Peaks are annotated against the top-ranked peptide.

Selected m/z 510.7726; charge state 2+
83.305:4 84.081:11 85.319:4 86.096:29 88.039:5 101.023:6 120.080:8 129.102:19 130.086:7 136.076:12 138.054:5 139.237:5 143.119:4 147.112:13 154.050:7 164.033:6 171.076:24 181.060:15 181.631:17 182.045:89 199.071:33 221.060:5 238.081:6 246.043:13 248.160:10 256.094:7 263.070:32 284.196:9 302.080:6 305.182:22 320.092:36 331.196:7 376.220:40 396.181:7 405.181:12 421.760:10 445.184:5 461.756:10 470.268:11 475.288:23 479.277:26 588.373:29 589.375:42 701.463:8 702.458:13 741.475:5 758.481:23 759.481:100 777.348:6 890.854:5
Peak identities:
  84.081 immonium K-NH3
  86.096 immonium L/I
  88.039 a_1
  129.102 y_1-H2O
  130.086 y_1-NH3
  147.112 y_1
  199.071 b_2-CH4SO
  248.160 y_2
  256.094 b_3-CH4SO
  263.070 b_2
  284.196 int. GLL
  302.080 b_3-H2O
  305.182 y_3
  320.092 b_3
  376.220 y_4
  475.288 y_5
  588.373 y_6
  701.463 y_7
  758.481 y_8
First choice: DM[Oxidation]GLLVAGTK 0.99
PTMs: oxidation on M2; Elemental formula: C43H77N11O15S; Calculated monoisotopic mass: 1019.5321 Da; Share of listed intensity explained: 43%; Observed mass: 1019.531 Da; Peptide ends: one end was not made by the enzyme; Stretches of unproven order: D1-M2

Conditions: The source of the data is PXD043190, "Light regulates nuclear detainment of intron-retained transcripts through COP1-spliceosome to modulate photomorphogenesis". The sample was prepared from Arabidopsis thaliana. Experimental condition: genotype: DCS1 overexpression (YFP tag); treatment: immunoprecipitation bait DCS1 (YFP tag). The protease used was trypsin. The spectra come from Orbitrap Fusion, and fragmentation was by HCD.